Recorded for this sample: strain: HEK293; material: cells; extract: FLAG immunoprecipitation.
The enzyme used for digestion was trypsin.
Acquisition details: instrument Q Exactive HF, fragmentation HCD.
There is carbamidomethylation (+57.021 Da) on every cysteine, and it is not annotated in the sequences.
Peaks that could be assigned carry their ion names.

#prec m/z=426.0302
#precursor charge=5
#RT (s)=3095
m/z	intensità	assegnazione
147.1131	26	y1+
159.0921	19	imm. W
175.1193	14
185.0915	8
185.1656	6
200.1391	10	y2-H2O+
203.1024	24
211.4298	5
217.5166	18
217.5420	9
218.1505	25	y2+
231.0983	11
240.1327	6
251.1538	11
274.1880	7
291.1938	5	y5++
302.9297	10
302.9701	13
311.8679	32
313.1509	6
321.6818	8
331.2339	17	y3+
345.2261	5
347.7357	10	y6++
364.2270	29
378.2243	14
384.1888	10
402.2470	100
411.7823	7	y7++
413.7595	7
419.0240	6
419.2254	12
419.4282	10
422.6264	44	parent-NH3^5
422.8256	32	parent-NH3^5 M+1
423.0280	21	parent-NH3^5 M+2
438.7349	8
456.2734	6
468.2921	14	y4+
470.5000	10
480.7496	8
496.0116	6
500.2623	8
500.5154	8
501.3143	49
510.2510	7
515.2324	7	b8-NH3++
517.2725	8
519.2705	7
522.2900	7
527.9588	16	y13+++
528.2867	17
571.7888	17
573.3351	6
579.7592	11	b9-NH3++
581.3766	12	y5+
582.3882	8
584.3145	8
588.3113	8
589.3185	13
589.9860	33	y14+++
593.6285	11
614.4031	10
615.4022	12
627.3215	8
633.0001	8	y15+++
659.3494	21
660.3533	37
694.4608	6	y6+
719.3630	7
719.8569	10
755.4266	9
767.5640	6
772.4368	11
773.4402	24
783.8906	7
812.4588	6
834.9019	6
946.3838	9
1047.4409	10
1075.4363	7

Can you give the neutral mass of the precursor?
Mass (neutral) 2125.115 Da, computed as (m/z − 1.00728) × 5.

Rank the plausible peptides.
KTEWSREEEEKLLHLAK
Assignment confidence: confident
Apparently also in the isolation window: KFPGSAALVGAVR, 3+, precursor 424.92. Ions: 175.1193 y1+ | 274.1880 y2+ | 345.2261 y3+ | 402.2470 y4+ | 501.3143 y5+ | 588.3113 b6+ | 614.4031 y6+ | 659.3494 b7+ | 772.4368 b8+